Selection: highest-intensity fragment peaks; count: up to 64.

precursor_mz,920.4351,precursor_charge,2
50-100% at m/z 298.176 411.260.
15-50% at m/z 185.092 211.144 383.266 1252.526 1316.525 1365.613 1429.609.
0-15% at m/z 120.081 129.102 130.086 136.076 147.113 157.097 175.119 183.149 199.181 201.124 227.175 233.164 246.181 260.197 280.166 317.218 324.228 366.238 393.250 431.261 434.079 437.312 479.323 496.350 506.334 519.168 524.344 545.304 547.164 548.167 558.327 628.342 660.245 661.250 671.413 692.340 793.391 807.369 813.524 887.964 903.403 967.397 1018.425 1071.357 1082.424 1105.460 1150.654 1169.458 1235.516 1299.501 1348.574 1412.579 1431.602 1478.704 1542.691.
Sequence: SPLIIFSDC(cam)DM(ox)NNAVK
Reliability: 99%
Alternatives: none
Molecular formula: C78H126N20O27S2 | Calculated mass: 1838.8543 Da | Mass error: +0.7 ppm | Share of listed intensity explained: 87% | From protein: 4-trimethylaminobutyraldehyde dehydrogenase (ALDH9A1, P49189) | Residues: 259-274 | Species: Homo sapiens | Precursor neutral mass: 1838.856 Da
Peaks accounted for: 120.08 -> immonium F; 129.10 -> y1-H2O; 130.09 -> y1-NH3; 147.11 -> y1; 157.10 -> a2; 183.15 -> internal PL-CO; 185.09 -> b2; 199.18 -> internal LI-CO; 211.14 -> internal PL; 227.18 -> internal LI; 246.18 -> y2; 280.17 -> b3-H2O; 298.18 -> b3; 317.22 -> y3; 324.23 -> internal PLI; 383.27 -> a4; 393.25 -> b4-H2O; 411.26 -> b4; 431.26 -> y4; 437.31 -> internal PLII; 496.35 -> a5; 506.33 -> b5-H2O; 524.34 -> b5; 545.30 -> y5; 628.34 -> y6-CH4SO; 671.41 -> b6; 692.34 -> y6; 807.37 -> y7; 903.40 -> y8-CH4SO; 967.40 -> y8; 1018.43 -> y9-CH4SO; 1082.42 -> y9; 1105.46 -> y10-CH4SO; 1169.46 -> y10; 1252.53 -> y11-CH4SO; 1299.50 -> y11-NH3; 1316.53 -> y11; 1365.61 -> y12-CH4SO; 1412.58 -> y12-NH3; 1429.61 -> y12; 1478.70 -> y13-CH4SO; 1542.69 -> y13

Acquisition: The sample originates from Homo sapiens. Conditions of this sample: strain: VCaP; material: prostate cancer cell line. Cleavage enzyme: trypsin. Which instrument and fragmentation? Q Exactive Plus and HCD.